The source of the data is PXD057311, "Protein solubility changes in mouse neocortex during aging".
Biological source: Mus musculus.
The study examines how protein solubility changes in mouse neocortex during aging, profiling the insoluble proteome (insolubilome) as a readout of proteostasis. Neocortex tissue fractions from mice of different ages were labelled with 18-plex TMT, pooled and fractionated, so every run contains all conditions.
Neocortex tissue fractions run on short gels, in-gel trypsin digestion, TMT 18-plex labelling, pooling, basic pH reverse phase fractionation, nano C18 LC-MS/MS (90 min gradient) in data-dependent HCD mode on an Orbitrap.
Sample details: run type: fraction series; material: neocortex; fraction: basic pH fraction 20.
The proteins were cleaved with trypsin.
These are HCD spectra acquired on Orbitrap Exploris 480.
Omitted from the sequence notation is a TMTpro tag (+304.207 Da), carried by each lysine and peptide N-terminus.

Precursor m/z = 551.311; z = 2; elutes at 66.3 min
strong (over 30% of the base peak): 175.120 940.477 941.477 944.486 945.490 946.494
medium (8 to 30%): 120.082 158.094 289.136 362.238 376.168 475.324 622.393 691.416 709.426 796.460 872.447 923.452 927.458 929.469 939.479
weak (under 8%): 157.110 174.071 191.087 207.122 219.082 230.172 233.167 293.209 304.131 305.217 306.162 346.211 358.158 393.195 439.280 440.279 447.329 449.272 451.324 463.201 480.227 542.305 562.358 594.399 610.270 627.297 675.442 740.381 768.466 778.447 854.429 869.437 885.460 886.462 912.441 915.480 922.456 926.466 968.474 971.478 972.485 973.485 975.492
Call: GIFSSMR - 99%
Modifications: only the fixed ones
Elemental formula: C42[13C]7H81N11[15N]2O13S
Matched intensity: 34%
Bond coverage: 6 of 6
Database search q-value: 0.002
Protein: APC membrane recruitment protein 2 (Amer2, Q8CCJ4)
Residues: 188-194
Order not shown by the fragments: none
Assigned peaks: immonium F at 120.082 | y1-H2O at 157.110 | y1-NH3 at 158.094 | y1 at 175.120 | y2-NH3 at 289.136 | intact tag at 305.217 | y2 at 306.162 | b1 at 362.238 | y3-NH3 at 376.168 | y3 at 393.195 | a2 at 447.329 | y4-NH3 at 463.201 | b2 at 475.324 | y4 at 480.227 | p-H2O(2+) at 542.305 | a3 at 594.399 | y5-NH3 at 610.270 | b3 at 622.393 | y5 at 627.297 | b4-H2O at 691.416 | b4 at 709.426 | y6 at 740.381 | a5 at 768.466 | b5-H2O at 778.447 | b5 at 796.460